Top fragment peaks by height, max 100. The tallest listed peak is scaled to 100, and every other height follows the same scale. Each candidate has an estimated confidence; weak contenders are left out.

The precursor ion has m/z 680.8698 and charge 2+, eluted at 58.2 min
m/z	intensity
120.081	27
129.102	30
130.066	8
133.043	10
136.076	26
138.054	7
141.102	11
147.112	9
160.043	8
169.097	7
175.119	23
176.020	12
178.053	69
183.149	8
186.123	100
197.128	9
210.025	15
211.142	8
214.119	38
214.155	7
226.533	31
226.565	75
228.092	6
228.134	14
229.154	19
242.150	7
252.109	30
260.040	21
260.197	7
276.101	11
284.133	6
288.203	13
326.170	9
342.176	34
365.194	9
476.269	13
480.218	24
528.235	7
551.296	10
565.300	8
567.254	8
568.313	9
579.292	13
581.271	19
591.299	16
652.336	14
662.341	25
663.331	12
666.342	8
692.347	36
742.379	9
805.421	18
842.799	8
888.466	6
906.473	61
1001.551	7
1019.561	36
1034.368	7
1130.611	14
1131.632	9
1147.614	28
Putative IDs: {"NVQLTITDSEIK": "99%"}
Elemental formula: C58H101N15O22; Theoretical neutral mass: 1359.7246 Da; Intensity explained: 40%; Bond coverage: 9 of 11; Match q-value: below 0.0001; From protein: Large ribosomal subunit protein uL6 (rplF, H9UD82); Termini: one end was not made by the enzyme
Peak labels: 129.102 y1-H2O; 147.112 y1; 186.123 a2; 214.119 b2; 260.197 y2; 342.176 b3; 476.269 y4; 565.300 y10-H2O^2; 591.299 y5; 692.347 y6; 805.421 y7; 888.466 y8-H2O; 906.473 y8; 1001.551 y9-H2O; 1019.561 y9; 1130.611 y10-NH3; 1147.614 y10

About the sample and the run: Material from Fervidobacterium pennivorans DSM 9078 was analysed. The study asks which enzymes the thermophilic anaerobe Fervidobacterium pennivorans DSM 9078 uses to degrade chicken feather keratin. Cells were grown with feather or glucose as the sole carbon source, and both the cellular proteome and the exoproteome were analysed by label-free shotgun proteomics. The sample: strain: DSM 9078; genome: CP003260. Proteolysis: trypsin. Acquired on Orbitrap Exploris 480.